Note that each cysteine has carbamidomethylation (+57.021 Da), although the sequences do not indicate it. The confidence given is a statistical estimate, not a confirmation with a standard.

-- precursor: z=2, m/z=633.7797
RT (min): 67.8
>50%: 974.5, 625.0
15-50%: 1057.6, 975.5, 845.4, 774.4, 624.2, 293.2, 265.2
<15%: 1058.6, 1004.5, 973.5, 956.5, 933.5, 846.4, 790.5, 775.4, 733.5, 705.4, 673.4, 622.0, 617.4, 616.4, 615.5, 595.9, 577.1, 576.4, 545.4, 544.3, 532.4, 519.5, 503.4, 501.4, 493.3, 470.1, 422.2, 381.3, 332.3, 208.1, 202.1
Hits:
  YEEATEYFSK, probability 99%
Formula: C58H79N11O21
Theoretical neutral mass: 1265.5452 Da
Share of listed intensity explained: 65%
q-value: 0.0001
Observed mass: 1265.545 Da
Order not shown by the fragments: Y1-E2, F8-K10
Annotation: 265.2 = a2; 293.2 = b2; 381.3 = y3; 422.2 = b3; 493.3 = b4; 544.3 = y4; 576.4 = b5-H2O; 625.0 = p-H2O^2; 673.4 = y5; 705.4 = b6-H2O; 774.4 = y6; 775.4 = y6 13C; 845.4 = y7; 846.4 = y7 13C; 956.5 = y8-H2O; 974.5 = y8; 975.5 = y8 13C

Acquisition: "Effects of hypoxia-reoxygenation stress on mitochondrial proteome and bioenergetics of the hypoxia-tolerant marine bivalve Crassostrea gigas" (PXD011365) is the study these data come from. Sample source (organism): Magallana gigas. Sample conditions: material: gill mitochondria; extract: phosphoprotein-enriched mitochondrial proteins. The proteins underwent trypsin digestion. Precursors were fragmented using CID. Expect fragment mass errors of up to 0.5 m/z.